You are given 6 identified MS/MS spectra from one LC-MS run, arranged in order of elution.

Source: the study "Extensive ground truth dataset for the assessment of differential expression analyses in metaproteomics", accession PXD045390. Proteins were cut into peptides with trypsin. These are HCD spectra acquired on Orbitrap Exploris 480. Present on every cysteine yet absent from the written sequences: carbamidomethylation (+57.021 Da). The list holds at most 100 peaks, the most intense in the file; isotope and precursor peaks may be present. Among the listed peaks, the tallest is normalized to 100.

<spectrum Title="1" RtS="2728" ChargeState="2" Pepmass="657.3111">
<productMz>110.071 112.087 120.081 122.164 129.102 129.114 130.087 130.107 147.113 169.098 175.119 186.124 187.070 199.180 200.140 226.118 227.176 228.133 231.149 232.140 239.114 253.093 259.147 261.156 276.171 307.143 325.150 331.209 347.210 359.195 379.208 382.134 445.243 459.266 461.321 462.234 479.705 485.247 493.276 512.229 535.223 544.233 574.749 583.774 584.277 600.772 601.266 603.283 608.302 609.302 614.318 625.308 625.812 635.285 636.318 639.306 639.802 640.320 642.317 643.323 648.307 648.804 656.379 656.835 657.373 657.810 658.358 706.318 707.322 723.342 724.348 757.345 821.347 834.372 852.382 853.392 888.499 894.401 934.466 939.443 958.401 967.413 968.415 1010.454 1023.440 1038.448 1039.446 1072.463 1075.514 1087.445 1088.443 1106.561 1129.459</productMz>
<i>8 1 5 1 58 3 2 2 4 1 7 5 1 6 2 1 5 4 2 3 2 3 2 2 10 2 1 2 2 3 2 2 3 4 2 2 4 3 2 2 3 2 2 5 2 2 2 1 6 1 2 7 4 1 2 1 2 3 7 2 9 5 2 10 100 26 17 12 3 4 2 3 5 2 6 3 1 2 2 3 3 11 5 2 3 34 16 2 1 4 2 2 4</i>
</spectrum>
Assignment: ILEHDPM(+15.99)ASER (confidence 99%)
Modified residues: oxidation on M7 | Formula: C54H88N16O20S | Mass error: -0.4 ppm | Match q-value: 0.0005 | Observed mass: 1312.608 Da
Fragment ions: 175.12: y1 | 462.23: y4 | 706.32: y6 | 821.35: y7 | 958.40: y8 | 479.71: y8^2 | 1087.45: y9 | 544.23: y9^2 | 600.77: y10^2 | 227.18: b2 | 493.28: b4 | 608.30: b5 | 852.38: b7 | 1010.45: b9 | 642.32: y6-CH4SO | 757.35: y7-CH4SO | 894.40: y8-CH4SO | 1023.44: y9-CH4SO | 512.23: y9-CH4SO^2 | 535.22: y9-H2O^2 | 834.37: b7-H2O | 199.18: a2 | 625.31: precursor-CH4SO^2 | 648.31: precursor-H2O^2 | 382.13: int(EHD) | 110.07: imm(H) | 112.09: imm(R-NH3) | 129.11: imm(R) | 609.30: b5 isotope | 625.81: precursor-CH4SO^2 isotope | 643.32: y6-CH4SO isotope | 648.80: precursor-H2O^2 isotope | 707.32: y6 isotope | 853.39: b7 isotope | 1088.44: y9 isotope

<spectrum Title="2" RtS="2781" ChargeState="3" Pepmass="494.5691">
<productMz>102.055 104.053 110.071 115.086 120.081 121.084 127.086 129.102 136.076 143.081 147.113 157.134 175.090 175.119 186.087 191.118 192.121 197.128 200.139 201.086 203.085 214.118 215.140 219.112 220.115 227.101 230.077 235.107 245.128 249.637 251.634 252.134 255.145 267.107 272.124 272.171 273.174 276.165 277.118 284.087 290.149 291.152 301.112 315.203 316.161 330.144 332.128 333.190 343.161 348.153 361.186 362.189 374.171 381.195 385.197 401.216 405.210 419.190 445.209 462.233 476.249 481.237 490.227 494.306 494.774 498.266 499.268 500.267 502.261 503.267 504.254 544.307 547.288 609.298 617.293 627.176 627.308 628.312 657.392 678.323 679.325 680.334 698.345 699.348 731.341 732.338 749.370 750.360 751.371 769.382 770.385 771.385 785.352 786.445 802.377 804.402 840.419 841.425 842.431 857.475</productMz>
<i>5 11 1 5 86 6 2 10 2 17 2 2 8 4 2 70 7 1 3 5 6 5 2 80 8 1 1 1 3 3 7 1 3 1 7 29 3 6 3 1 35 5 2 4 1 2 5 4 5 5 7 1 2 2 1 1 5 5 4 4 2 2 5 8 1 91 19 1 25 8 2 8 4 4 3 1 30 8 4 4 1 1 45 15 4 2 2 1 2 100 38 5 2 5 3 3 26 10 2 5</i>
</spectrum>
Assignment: AKFEAMANDPETR via the M+2 peak (confidence 95%)
Modified residues: none | Formula: C62H98N18O22S | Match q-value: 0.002 | Observed mass: 1480.685 Da (M+2 peak)
Fragment ions: 175.12: y1 | 276.17: y2 | 405.21: y3 | 502.26: y4 | 251.63: y4^2 | 617.29: y5 | 731.34: y6 | 802.38: y7 | 200.14: b2 | 476.25: b4 | 547.29: b5 | 678.32: b6 | 749.37: b7 | 785.35: y7-NH3 | 102.06: imm(E) | 104.05: imm(M) | 120.08: imm(F) | 121.08: imm(F) isotope | 252.13: y4^2 isotope | 503.27: y4 isotope | 679.33: b6 isotope | 680.33: b6 2nd isotope

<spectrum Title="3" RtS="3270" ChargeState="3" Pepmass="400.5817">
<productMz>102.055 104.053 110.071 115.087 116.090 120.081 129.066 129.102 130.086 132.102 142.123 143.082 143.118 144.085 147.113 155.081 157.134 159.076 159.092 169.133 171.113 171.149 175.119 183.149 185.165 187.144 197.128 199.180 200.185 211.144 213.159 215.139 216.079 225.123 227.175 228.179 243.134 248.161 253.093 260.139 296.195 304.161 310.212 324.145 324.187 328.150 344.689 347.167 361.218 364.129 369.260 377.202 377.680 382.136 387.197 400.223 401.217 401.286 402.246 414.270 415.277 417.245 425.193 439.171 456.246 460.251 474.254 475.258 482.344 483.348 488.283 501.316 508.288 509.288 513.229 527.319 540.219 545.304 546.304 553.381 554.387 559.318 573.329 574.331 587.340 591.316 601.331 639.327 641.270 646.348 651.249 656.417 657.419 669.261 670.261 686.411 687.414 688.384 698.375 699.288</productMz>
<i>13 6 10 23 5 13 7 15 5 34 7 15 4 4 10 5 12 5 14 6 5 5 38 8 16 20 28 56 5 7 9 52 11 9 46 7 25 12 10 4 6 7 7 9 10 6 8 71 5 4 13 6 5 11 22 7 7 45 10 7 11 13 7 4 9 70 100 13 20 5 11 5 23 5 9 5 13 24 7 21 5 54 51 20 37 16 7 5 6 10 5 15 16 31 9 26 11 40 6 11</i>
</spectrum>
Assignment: RVILATGAIER via the M+1 peak (confidence 90%)
Modified residues: none | Formula: C52H95N17O15 | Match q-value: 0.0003 | Observed mass: 1198.723 Da (M+1 peak)
Fragment ions: 175.12: y1 | 304.16: y2 | 417.25: y3 | 488.28: y4 | 545.30: y5 | 646.35: y6 | 369.26: b3 | 482.34: b4 | 553.38: b5 | 120.08: b2-NH3^2 | 102.06: imm(E) | 483.35: b4 isotope | 546.30: y5 isotope | 554.39: b5 isotope

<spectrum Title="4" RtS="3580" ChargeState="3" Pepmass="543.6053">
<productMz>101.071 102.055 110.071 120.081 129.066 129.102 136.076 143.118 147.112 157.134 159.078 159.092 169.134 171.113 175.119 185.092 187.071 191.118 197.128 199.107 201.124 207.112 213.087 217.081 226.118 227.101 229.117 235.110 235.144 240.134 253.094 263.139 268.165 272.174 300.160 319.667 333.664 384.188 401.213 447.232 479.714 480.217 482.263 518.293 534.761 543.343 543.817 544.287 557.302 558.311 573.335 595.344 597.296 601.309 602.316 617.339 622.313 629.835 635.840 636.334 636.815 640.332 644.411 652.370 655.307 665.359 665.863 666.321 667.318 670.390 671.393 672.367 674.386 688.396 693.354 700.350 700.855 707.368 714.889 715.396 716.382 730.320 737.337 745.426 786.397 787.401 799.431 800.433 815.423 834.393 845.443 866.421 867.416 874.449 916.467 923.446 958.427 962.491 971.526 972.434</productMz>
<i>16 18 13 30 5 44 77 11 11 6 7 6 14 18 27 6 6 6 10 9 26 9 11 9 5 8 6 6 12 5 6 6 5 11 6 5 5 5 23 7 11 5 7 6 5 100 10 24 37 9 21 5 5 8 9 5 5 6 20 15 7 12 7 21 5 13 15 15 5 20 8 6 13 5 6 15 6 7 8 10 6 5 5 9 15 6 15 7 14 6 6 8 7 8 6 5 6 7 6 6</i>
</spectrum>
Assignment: DLKGDHYELGVPER via the M+1 peak (confidence 99%)
Modified residues: none | Formula: C71H110N20O24 | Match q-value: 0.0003 | Observed mass: 1627.794 Da (M+1 peak)
Fragment ions: 175.12: y1 | 401.21: y3 | 557.30: y5 | 670.39: y6 | 799.43: y7 | 962.49: y8 | 700.35: y12^2 | 229.12: b2 | 666.32: b6 | 333.66: b6^2 | 958.43: b8 | 479.71: b8^2 | 384.19: y3-NH3 | 652.37: y6-H2O | 199.11: b4-NH3^2 | 201.12: a2 | 102.06: imm(E) | 110.07: imm(H) | 136.08: imm(Y) | 480.22: b8^2 isotope | 667.32: b6 isotope | 671.39: y6 isotope | 700.86: y12^2 isotope | 800.43: y7 isotope

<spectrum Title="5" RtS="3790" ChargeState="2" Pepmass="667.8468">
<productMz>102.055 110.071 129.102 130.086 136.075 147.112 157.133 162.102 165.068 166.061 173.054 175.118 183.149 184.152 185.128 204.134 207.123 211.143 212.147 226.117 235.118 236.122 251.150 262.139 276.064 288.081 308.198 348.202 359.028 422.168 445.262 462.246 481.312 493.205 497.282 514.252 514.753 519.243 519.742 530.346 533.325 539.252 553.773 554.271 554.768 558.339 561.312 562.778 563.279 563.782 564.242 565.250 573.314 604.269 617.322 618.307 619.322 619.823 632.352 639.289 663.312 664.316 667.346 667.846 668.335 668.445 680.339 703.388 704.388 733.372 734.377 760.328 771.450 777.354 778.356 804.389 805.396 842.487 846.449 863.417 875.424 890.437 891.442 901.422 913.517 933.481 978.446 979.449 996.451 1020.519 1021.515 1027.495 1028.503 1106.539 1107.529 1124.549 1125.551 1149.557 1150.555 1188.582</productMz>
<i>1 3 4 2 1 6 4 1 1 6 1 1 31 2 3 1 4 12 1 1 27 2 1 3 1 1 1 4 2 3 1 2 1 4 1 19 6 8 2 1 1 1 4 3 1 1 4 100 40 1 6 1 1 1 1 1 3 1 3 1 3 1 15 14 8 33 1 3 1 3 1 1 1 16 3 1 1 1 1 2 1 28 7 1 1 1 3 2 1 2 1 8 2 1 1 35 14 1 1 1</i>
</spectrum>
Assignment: PIPHLNVAACDK (confidence 99%)
Modified residues: only the fixed ones | Formula: C58H95N17O17S | Mass error: -1.7 ppm | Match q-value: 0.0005 | Observed mass: 1333.679 Da
Fragment ions: 147.11: y1 | 262.14: y2 | 422.17: y3 | 493.21: y4 | 564.24: y5 | 663.31: y6 | 777.35: y7 | 890.44: y8 | 1027.50: y9 | 514.25: y9^2 | 1124.55: y10 | 562.78: y10^2 | 619.32: y11^2 | 211.14: b2 | 308.20: b3 | 558.34: b5 | 771.45: b7 | 842.49: b8 | 913.52: b9 | 1188.58: b11 | 129.10: y1-H2O | 130.09: y1-NH3 | 760.33: y7-NH3 | 1106.54: y10-H2O | 1107.53: y10-NH3 | 553.77: y10-H2O^2 | 183.15: a2 | 530.35: a5 | 667.85: precursor^2 | 207.12: int(PH-CO) | 235.12: int(PH) | 251.15: int(HL) | 276.06: int(CD) | 348.20: int(IPH) | 462.25: int(PHLN) | 561.31: int(PHLNV) | 632.35: int(PHLNVA) | 110.07: imm(H) | 184.15: a2 isotope | 212.15: b2 isotope | 236.12: int(PH) isotope | 514.75: y9^2 isotope | 554.27: y10-H2O^2 isotope | 554.77: y10-H2O^2 2nd isotope | 563.28: y10^2 isotope | 563.78: y10^2 2nd isotope | 565.25: y5 isotope | 619.82: y11^2 isotope | 664.32: y6 isotope | 778.36: y7 isotope | 891.44: y8 isotope | 1028.50: y9 isotope | 1125.55: y10 isotope

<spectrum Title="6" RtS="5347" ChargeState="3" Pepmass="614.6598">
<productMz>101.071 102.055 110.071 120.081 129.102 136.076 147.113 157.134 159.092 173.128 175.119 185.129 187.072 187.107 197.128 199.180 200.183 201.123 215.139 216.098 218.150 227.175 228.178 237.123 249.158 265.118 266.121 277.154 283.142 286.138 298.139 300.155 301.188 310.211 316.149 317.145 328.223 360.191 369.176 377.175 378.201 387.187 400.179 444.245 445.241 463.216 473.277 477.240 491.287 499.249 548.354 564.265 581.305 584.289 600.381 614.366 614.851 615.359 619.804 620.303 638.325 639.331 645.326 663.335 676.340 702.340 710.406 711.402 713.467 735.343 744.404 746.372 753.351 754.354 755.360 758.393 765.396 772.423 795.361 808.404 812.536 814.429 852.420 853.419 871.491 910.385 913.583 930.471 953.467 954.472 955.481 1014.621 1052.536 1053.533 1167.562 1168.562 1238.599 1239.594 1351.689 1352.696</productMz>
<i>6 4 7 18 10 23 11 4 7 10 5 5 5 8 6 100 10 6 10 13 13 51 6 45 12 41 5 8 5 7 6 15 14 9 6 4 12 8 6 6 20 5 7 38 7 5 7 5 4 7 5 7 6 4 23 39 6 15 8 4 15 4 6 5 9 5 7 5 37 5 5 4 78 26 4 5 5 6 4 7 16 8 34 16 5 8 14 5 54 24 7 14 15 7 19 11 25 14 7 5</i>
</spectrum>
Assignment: LLTYLADVTVN(+0.98)GHPEAK (confidence 99%)
Modified residues: deamidation on N11 | Formula: C83H132N20O27 | Mass error: +0.3 ppm | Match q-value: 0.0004 | Observed mass: 1840.958 Da
Fragment ions: 147.11: y1 | 218.15: y2 | 444.25: y4 | 581.31: y5 | 638.33: y6 | 753.35: y7 | 377.18: y7^2 | 852.42: y8 | 953.47: y9 | 477.24: y9^2 | 1052.54: y10 | 1167.56: y11 | 584.29: y11^2 | 1238.60: y12 | 619.80: y12^2 | 1351.69: y13 | 676.34: y13^2 | 808.40: y15^2 | 227.18: b2 | 328.22: b3 | 491.29: b4 | 129.10: y1-H2O | 201.12: y2-NH3 | 735.34: y7-H2O | 310.21: b3-H2O | 473.28: b4-H2O | 772.42: b7-H2O | 871.49: b8-H2O | 199.18: a2 | 157.13: int(LA-CO) | 185.13: int(LA) | 187.07: int(AD) | 197.13: int(LT-H2O) | 215.14: int(LT) | 237.12: int(TY-CO) | 249.16: int(YL-CO) | 265.12: int(TY) | 277.15: int(YL) | 286.14: int(ADV) | 298.14: int(PEA) | 300.16: int(LAD) | 316.15: int(DVT) | 360.19: int(LTY-H2O) | 378.20: int(LTY) | 387.19: int(ADVT) | 463.22: int(YLAD) | 102.06: imm(E) | 110.07: imm(H) | 136.08: imm(Y) | 200.18: a2 isotope | 228.18: b2 isotope | 266.12: int(TY) isotope | 620.30: y12^2 isotope | 639.33: y6 isotope | 754.35: y7 isotope | 755.36: y7 2nd isotope | 853.42: y8 isotope | 954.47: y9 isotope | 955.48: y9 2nd isotope | 1053.53: y10 isotope | 1168.56: y11 isotope | 1239.59: y12 isotope | 1352.70: y13 isotope